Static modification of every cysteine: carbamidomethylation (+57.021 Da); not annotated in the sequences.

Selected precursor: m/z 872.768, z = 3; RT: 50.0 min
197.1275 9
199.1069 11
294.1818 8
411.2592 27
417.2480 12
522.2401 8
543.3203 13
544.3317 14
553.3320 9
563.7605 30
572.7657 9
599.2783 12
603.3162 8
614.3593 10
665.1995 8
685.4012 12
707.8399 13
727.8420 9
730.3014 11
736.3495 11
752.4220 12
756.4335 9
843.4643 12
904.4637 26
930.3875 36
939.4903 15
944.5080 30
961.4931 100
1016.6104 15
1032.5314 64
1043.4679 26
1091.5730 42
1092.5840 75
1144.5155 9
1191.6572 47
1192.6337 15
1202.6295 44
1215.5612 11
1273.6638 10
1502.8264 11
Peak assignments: 961.4931 (y9); 1032.5314 (y10); 1202.6295 (y12); 930.3875 (b9); 563.7605 (b11-H2O++); 1043.4679 (b10); 904.4637 (y8); 707.8399 (b14++); 599.2783 (b12-H2O++); 417.2480 (y3); 736.3495 (b15++); 730.3014 (b7); 1215.5612 (b12); 1273.6638 (y13); 572.7657 (b11++); 1144.5155 (b11); 727.8420 (b15-NH3++); 603.3162 (y5); 522.2401 (b10++)
Best hit: SGDRDQAAELTAQAGLAGSTLADELR
Confidence: confident
Modifications: none | Cleavages seen: 13 of 25 | Protein: Methyltransferase domain-containing protein (RAM_47910, A0A9R0PDF1) | Observed mass: 2615.282 Da

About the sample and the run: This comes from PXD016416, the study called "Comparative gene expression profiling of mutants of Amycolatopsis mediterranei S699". Source species: Amycolatopsis mediterranei S699. The proteins had been digested by trypsin. Source instrument: Q Exactive.